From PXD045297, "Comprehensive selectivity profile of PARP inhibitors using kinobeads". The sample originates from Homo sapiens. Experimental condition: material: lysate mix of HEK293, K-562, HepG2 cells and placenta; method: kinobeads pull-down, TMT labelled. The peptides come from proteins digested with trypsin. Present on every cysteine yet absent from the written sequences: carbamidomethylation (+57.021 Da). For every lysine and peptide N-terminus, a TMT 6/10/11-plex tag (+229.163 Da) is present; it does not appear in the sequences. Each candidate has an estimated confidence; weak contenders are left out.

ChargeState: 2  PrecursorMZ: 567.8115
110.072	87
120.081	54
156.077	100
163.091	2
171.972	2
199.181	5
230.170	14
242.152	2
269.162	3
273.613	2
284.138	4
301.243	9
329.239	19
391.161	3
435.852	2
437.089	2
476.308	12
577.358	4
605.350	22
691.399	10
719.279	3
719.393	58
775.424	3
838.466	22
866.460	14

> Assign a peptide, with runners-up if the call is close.
VFENFLH (99%)

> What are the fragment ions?
156.077: y1, 269.162: y2, 329.239: b1, 476.308: b2, 605.350: b3, 719.393: b4, 866.460: b5, 301.243: a1, 577.358: a3, 691.399: a4, 838.466: a5, 391.161: internal FEN, 110.072: Imm-H, 120.081: Imm-F, 230.170: cleaved tag

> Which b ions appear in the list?
b1, b2, b3, b4 and b5.